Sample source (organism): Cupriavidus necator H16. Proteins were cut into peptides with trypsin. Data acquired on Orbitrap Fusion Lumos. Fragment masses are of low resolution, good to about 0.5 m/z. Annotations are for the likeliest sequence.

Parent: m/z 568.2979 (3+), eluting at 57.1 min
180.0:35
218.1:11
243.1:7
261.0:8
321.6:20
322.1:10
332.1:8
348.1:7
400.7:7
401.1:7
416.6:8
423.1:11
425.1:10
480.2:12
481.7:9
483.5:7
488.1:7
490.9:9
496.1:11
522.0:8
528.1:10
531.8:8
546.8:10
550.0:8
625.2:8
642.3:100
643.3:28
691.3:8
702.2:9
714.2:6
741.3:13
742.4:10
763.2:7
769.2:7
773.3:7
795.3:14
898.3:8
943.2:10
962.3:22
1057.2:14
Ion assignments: {"218.1": "y2 +AK", "332.1": "y3 +N", "642.3": "y6 +PNV", "321.6": "y6^2", "741.3": "y7 +V", "943.2": "y9 +SD", "1057.2": "y10 +N", "795.3": "y15^2", "261.0": "b2 +IM[Oxidation]", "348.1": "b3 +S", "962.3": "b9", "528.1": "y5-17", "625.2": "y6-17", "243.1": "b2-18", "481.7": "b9^2 or y14^3", "643.3": "y6+i"}
Possible peptides:
1. IM[Oxidation]SGLKNSDVPNVNAK (confidence 99%)
Formula: C71H123N21O25S | Precursor mass error: -0.1 ppm | Bond coverage: 9 of 15 | Stretches of unproven order: G4-K6, S8-D9, P11-V13, A15-K16